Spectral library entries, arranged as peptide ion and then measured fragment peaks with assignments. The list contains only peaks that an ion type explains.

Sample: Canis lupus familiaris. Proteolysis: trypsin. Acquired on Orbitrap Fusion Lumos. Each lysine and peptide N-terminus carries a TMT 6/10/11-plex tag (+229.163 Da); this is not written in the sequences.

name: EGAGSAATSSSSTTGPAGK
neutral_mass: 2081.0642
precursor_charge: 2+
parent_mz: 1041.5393
mz: [1033.035, 874.450, 773.399, 759.458, 702.365, 658.409, 601.387, 544.296, 459.277, 433.298, 376.275, 359.212, 230.170]
y: [684, 278, 304, 271, 339, 999, 359, 294, 246, 381, 318, 348, 995]
label: ["prec-NH3²⁺", "b8", "b7", "y6", "b6", "y5", "y4", "b4", "a3", "y2", "y1", "b1", "intact tag"]
Assignment confidence: 0.99

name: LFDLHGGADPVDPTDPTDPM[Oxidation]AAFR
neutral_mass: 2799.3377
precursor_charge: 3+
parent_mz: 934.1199
mz: [1270.609, 1155.601, 1021.478, 969.535, 957.480, 912.514, 855.497, 718.435, 708.350, 644.352, 605.350, 490.323, 464.263, 429.162, 427.181, 343.253, 315.259, 314.134, 312.155, 308.170, 296.124, 230.170, 175.119, 110.071]
y: [132, 718, 144, 185, 381, 71, 263, 411, 192, 929, 999, 86, 81, 52, 57, 105, 53, 146, 233, 47, 105, 117, 49, 291]
label: ["y12-CH4SO", "b9", "y9", "b7", "y9-CH4SO", "b6", "b5", "b4", "y6", "y6-CH4SO", "b3", "b2", "y4", "internal DPTD", "internal DPVD", "b1", "a1", "internal DPT", "internal DPV", "internal LHG", "internal DPT-H2O", "intact tag", "y1", "Imm-H"]
Assignment confidence: 0.99

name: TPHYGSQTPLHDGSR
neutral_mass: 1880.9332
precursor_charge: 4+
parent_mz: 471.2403
mz: [1083.543, 882.448, 781.397, 684.343, 571.258, 565.330, 554.233, 491.751, 436.727, 434.199, 428.271, 427.722, 393.211, 331.218, 319.172, 303.223, 286.133, 283.168, 253.093, 230.170, 221.092, 175.119, 136.075, 110.071, 101.071]
y: [282, 137, 571, 166, 657, 903, 126, 312, 214, 437, 148, 190, 346, 999, 989, 158, 280, 342, 178, 703, 135, 293, 631, 921, 94]
label: ["b8-H2O", "y8", "y7", "y6", "y5", "b3", "y5-NH3", "b7-H2O²⁺", "b6²⁺", "y4", "b2", "b6-H2O²⁺", "b5²⁺", "b1", "y3", "a1", "y5²⁺", "b3²⁺", "internal HD", "intact tag", "internal YG", "y1", "Imm-Y", "Imm-H", "Imm-Q"]
Assignment confidence: 0.99

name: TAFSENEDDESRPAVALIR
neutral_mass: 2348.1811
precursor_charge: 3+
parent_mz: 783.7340
mz: [1778.799, 1610.715, 1341.712, 1238.540, 1226.685, 1123.513, 1111.659, 1094.632, 1031.500, 1008.485, 982.615, 974.960, 974.476, 965.588, 939.446, 879.438, 765.398, 739.483, 642.432, 636.356, 618.348, 605.333, 549.324, 472.325, 402.255, 370.245, 339.203, 331.218, 303.223, 288.203, 271.177, 268.166, 230.170, 175.119, 158.092, 120.081]
y: [103, 133, 85, 272, 467, 171, 431, 89, 134, 125, 325, 245, 111, 187, 142, 192, 273, 894, 162, 239, 96, 97, 373, 157, 330, 85, 93, 220, 189, 191, 133, 101, 999, 874, 114, 105]
label: ["b14", "b12", "y12", "b9", "y11", "b8", "y10", "y10-NH3", "b17²⁺", "b7", "y9", "b16²⁺", "y17²⁺", "y9-NH3", "b15²⁺", "b6", "b5", "y7", "y6", "b4", "b4-H2O", "y11-NH3²⁺", "b3", "y4", "b2", "y7²⁺", "internal PAVA", "b1", "a1", "y2", "y2-NH3", "internal PAV", "intact tag", "y1", "y1-NH3", "Imm-F"]
Assignment confidence: 0.99

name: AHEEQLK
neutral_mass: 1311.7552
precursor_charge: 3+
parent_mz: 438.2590
mz: [824.406, 806.402, 796.414, 746.462, 728.449, 696.353, 668.356, 617.419, 600.392, 567.309, 539.314, 489.360, 420.256, 412.709, 410.271, 376.276, 348.680, 339.675, 301.207, 284.158, 273.212, 258.109, 240.098, 230.170, 110.071, 102.055, 101.071]
y: [34, 54, 29, 61, 38, 211, 63, 122, 238, 271, 60, 497, 62, 70, 999, 942, 216, 27, 654, 267, 165, 42, 32, 535, 175, 253, 54]
label: ["b5", "b5-H2O", "a5", "y4", "y4-H2O", "b4", "a4", "y3", "y3-NH3", "b3", "a3", "y2", "b2-H2O", "b5²⁺", "a2", "y1", "b4²⁺", "b4-H2O²⁺", "b1", "b3²⁺", "a1", "internal EQ", "internal EQ-H2O", "intact tag", "Imm-H", "Imm-E", "Imm-Q"]
Assignment confidence: 0.98

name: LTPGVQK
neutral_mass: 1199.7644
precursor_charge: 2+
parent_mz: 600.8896
mz: [858.530, 840.520, 825.507, 757.482, 697.448, 669.453, 660.426, 603.403, 591.888, 504.337, 444.303, 429.768, 416.309, 382.211, 379.244, 376.277, 343.255, 315.260, 230.171]
y: [321, 127, 66, 879, 62, 56, 123, 48, 157, 224, 444, 57, 58, 57, 65, 197, 427, 174, 999]
label: ["y6", "y6-H2O", "b6", "y5", "b5", "a5", "y4", "y3", "prec-H2O²⁺", "y2", "b2", "y6²⁺", "a2", "internal PGVQ", "y5²⁺", "y1", "b1", "a1", "intact tag"]
Assignment confidence: 0.99